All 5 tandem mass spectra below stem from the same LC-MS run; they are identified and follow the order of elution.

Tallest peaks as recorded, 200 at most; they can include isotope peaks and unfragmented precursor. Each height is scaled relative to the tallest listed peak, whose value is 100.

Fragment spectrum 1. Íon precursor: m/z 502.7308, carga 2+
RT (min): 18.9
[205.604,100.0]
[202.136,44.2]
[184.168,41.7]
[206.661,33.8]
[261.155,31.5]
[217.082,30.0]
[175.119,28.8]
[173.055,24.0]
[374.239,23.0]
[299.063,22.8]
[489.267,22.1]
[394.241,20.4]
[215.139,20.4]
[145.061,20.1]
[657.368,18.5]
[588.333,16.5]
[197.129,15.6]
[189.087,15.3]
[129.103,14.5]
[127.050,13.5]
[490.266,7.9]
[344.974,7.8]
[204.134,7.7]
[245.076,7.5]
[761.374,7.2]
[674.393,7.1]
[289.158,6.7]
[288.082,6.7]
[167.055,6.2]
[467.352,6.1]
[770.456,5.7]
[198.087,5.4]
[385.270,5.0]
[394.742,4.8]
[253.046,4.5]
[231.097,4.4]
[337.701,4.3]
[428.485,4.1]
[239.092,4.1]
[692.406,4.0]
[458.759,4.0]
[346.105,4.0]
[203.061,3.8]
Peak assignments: 204.134: y(2) +GK, 261.155: y(3) +G, 374.239: y(4) +L, 489.267: y(5) +D, 588.333: y(6) +V, 173.055: b(2) +DG, 288.082: b(3) +D, 129.103: y(1)-H2O, 145.061: a(2), 490.266: y(5) M+1
Interpretation: DGDEVDLGGK
Confidence in the match: 0.99
Modifications: none | Chemical formula: C40H65N11O19 | Precursor mass error: +1.2 ppm | Bonds covered: 7 of 9 | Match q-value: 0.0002 | Protein: MBL fold hydrolase (PFDSM3638_03460, A0A5C0XNM5) | Observed mass: 1003.447 Da

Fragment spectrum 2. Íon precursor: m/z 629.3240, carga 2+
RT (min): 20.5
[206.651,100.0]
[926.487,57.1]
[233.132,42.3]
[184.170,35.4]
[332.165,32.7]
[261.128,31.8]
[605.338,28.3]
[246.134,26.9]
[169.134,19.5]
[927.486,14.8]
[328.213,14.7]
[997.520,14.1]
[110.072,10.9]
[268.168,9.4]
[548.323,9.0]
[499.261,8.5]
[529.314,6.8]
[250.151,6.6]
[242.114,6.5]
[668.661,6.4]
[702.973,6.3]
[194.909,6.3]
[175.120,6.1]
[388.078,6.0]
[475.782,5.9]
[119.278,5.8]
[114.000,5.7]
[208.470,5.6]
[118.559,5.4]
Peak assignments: 175.120: y(1) +R, 548.323: y(4) +PIY, 605.338: y(5) +G, 926.487: y(8) +PSH, 997.520: y(9) +A, 499.261: y(9)^2+, 261.128: b(2) +M[Oxidation]I, 332.165: b(3) +A, 268.168: b(3)-CH4SO, 233.132: a(2), 110.072: Imm-H, 927.486: y(8) M+1
Interpretation: M[Oxidation]IAPSHGPIYR
Confidence in the match: 0.99
Modifications: oxidation on M1 | Chemical formula: C56H88N16O15S | Precursor mass error: -0.1 ppm | Bonds covered: 5 of 10 | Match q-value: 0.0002 | Protein: MBL fold hydrolase (PFDSM3638_03460, A0A5C0XNM5) | Observed mass: 1256.633 Da

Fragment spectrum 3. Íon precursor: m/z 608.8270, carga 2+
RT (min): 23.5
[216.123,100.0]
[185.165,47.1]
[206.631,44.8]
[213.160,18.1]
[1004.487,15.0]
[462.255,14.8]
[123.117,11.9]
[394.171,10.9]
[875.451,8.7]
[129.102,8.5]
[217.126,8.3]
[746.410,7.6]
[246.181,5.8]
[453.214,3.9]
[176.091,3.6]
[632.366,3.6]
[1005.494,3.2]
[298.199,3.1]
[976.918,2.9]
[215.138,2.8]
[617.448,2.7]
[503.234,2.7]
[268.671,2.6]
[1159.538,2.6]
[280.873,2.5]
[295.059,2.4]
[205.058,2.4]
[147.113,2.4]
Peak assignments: 147.113: y(1) +K, 246.181: y(2) +V, 462.255: y(4) +SE, 632.366: y(6) +GI, 746.410: y(7) +N, 875.451: y(8) +E, 1004.487: y(9) +E, 213.160: b(2) +VL, 129.102: y(1)-H2O, 185.165: a(2), 1005.494: y(9) M+1
Interpretation: VLEENGISEVK
Confidence in the match: 0.99
Modifications: none | Chemical formula: C52H89N13O20 | Precursor mass error: +3.9 ppm | Bonds covered: 7 of 10 | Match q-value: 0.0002 | Protein: ABC transporter substrate-binding protein (PFDSM3638_00520, A0A5C0XMH1) | Observed mass: 1215.639 Da

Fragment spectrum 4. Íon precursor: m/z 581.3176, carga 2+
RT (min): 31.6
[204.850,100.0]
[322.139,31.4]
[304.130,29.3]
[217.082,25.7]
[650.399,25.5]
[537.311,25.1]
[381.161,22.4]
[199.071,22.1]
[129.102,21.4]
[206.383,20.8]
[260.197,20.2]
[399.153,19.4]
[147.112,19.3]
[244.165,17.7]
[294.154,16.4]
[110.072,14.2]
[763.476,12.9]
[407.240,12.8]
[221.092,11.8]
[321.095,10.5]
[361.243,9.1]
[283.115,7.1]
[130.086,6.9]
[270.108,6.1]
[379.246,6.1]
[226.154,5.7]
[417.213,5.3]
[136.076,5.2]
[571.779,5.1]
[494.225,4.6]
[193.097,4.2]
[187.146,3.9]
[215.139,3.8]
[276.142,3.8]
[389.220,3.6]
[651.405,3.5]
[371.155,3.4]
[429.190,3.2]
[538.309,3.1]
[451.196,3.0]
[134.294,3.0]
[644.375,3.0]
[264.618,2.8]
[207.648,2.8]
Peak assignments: 147.112: y(1) +K, 244.165: y(2) +P, 537.311: y(5) +GVH, 650.399: y(6) +L, 763.476: y(7) +I, 270.108: b(3) +[Gln->pyro-Glu]-QAS, 399.153: b(4) +E, 129.102: y(1)-H2O, 130.086: y(1)-NH3, 226.154: y(2)-H2O, 494.225: b(5)-H2O, 371.155: a(4), 294.154: int GVH, 407.240: int LGVH, 110.072: Imm-H, 651.405: y(6) M+1
Interpretation: [Gln->pyro-Glu]-QASEILGVHPK
Confidence in the match: 0.98
Modifications: cyclisation to pyroglutamate on the N-terminus | Chemical formula: C52H84N14O16 | Precursor mass error: +1.4 ppm | Bonds covered: 6 of 10 | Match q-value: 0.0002 | Observed mass: 1160.621 Da

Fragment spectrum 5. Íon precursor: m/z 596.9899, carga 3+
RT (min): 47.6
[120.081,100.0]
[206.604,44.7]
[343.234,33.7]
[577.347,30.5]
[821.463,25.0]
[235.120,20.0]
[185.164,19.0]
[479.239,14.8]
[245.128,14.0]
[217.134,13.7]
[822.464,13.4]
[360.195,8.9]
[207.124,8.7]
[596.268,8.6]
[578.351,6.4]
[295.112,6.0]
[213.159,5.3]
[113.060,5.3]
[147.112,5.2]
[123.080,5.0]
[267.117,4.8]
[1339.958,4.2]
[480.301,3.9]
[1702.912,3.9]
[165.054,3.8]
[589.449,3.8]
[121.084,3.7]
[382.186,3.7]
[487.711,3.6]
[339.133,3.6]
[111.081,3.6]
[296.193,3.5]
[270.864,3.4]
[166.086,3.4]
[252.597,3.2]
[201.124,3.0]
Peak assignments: 147.112: y(1) +K, 343.234: y(3) +PV, 480.301: y(4) +H, 577.347: y(5) +P, 821.463: y(7) +PF, 213.159: b(2) +IV, 360.195: b(3) +M[Oxidation], 185.164: a(2), 201.124: int SL, 207.124: int PH-CO, 217.134: int FP-CO, 235.120: int PH, 245.128: int FP, 267.117: int M[Oxidation]F-CO, 295.112: int M[Oxidation]F, 382.186: int FPH, 479.239: int PFPH, 120.081: Imm-F, 121.084: Imm-F M+1, 578.351: y(5) M+1, 822.464: y(7) M+1
Interpretation: IVM[Oxidation]FGGSLFPFPHPVK
Confidence in the match: 0.90
Modifications: oxidation on M3 | Chemical formula: C88H129N19O19S | Precursor mass error: +2.6 ppm | Bonds covered: 7 of 15 | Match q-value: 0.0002 | Protein: Serine hydroxymethyltransferase (glyA, Q8U039) | Observed mass: 1787.948 Da

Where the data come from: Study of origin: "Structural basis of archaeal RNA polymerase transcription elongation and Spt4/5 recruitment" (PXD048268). The biological material was derived from Pyrococcus furiosus. Structure-function study of archaeal RNA polymerase and Spt4/5 in Pyrococcus furiosus. Affinity purification-mass spectrometry compared His-tagged RNA polymerase (rpoD-tagged strain) pulldowns with a His-tag-only control strain to identify interacting proteins, four replicates each. Experimental condition: strain: HisOnly; material: His-tag affinity eluate from cell lysate; genotype: plasmid expressing 6xHis-tag only; treatment: pulldown bait: His-tag only (control); time: 12 hours growth; medium: half-strength SME with yeast extract, peptone, pyruvate; setting: 95 °C, anaerobic. The protein sample was treated with trypsin for digestion. Acquired on Q Exactive HF.